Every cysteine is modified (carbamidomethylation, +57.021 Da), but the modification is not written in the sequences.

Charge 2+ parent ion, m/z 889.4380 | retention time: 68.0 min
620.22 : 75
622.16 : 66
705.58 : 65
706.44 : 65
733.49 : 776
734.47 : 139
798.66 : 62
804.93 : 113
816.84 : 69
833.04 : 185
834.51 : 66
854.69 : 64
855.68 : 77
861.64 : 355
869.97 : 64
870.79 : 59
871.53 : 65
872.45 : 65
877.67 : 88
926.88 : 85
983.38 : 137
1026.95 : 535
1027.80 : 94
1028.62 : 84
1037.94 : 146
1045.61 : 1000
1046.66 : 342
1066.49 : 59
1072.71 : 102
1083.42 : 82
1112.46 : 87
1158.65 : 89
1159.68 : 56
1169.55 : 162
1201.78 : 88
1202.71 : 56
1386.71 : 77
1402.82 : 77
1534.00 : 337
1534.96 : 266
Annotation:
706.44,y6+
1045.61,y9+ +PEL
1158.65,y10+ +L
1402.82,y12+ +PF
733.49,b6+
1072.71,b9+ +PEL
1201.78,b10+ +E
1386.71,b12+ +AN
1534.00,b13+ +F
705.58,a6+
734.47,b6+ isotope
1046.66,y9+ isotope
1159.68,y10+ isotope
1202.71,b10+ isotope
1534.96,b13+ isotope
Best match: FVEPFLPELEANFPE
Confidence: 99%
Chemical formula: C86H120N16O25
Theoretical neutral mass: 1776.8611 Da
Precursor error: +0.2 ppm
Matched intensity: 55%
Bonds covered: 7 of 14
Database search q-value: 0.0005
Protein: Thioredoxin-like protein YtpP (ytpP, O34357)
Position in protein: 33-47
Species: Bacillus subtilis
Neutral mass: 1776.861 Da
Specificity: one end was not made by the enzyme
Order not fixed by the main ion series: F1-E3, P4-F5, P7-L9, A11-N12, P14-E15

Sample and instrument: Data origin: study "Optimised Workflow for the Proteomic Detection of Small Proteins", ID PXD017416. The sample comes from Bacillus subtilis subsp. subtilis str. 168. Sample details: strain: 168 trp+; material: cells (intracellular proteins); extract: Arg-C digest; method: LTQ Orbitrap Elite, CID. Spectra were acquired by CID fragmentation. Expect fragment mass errors of up to 0.5 m/z.